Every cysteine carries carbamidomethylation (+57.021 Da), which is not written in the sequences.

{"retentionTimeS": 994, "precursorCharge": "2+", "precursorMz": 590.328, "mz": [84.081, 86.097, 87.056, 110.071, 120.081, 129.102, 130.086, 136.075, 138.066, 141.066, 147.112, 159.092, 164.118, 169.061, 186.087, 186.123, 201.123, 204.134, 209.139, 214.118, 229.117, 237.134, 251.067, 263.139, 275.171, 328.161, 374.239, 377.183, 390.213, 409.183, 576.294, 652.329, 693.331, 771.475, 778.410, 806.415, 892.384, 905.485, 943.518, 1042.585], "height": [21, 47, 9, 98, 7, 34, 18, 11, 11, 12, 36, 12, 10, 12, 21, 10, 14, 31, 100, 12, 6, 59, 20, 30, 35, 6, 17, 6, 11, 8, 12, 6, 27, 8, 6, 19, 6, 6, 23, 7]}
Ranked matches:
  HVGDLGNIVAGK (near certain)
Modifications: none; Bonds covered: 8 of 11; Observed mass: 1178.641 Da; Stretches of unproven order: G3-D4, L5-N7
Identified fragments: 147.112 [y1], 204.134 [y2], 275.171 [y3], 374.239 [y4], 771.475 [y8], 943.518 [y10], 1042.585 [y11], 237.134 [b2], 409.183 [b4], 693.331 [b7], 806.415 [b8], 905.485 [b9], 129.102 [y1-H2O], 130.086 [y1-NH3], 186.123 [y2-H2O], 209.139 [a2], 201.123 [internal-DL-CO], 229.117 [internal-DL], 84.081 [Imm-K-NH3], 86.097 [Imm-L/I], 87.056 [Imm-N], 110.071 [Imm-H]

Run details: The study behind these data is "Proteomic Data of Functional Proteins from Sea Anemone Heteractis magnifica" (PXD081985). Sample conditions: organism: Heteractis magnifica; material: tentacle tissue. Digestion: trypsin. Precursors were fragmented using HCD; instrument: Q Exactive.